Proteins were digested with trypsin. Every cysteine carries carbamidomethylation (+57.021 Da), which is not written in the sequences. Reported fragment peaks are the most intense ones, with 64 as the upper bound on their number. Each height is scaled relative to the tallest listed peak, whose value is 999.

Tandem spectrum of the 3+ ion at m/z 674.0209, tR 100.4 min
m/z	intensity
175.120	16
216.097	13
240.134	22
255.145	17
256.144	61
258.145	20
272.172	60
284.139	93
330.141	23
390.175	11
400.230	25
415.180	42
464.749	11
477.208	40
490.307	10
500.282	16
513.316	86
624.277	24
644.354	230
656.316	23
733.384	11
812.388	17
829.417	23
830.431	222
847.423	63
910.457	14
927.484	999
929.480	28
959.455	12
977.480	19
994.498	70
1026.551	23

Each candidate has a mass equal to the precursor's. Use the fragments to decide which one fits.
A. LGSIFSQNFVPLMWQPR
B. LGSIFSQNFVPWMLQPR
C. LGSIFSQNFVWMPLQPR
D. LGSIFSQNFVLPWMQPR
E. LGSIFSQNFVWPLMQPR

B. b and y ions matched to peaks: 10 for A, 12 for B, 10 for C, 9 for D and 10 for E.

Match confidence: almost certain, 99%
Peaks accounted for: y(1) (175.12); internal SQ (216.10); b(3)-H2O (240.13); y(2)-NH3 (255.15); internal PW-CO (256.14); b(3) (258.15); y(2) (272.17); internal PW (284.14); internal SQN (330.14); internal QNF (390.18); y(3) (400.23); internal PWM (415.18); internal FSQN (477.21); b(5)-H2O (500.28); y(4) (513.32); y(5) (644.35); b(7) (733.38); b(8)-H2O (829.42); y(6) (830.43); b(8) (847.42); y(7)-NH3 (910.46); y(7) (927.48); b(9)-NH3 (977.48); b(9) (994.50); y(8) (1026.55)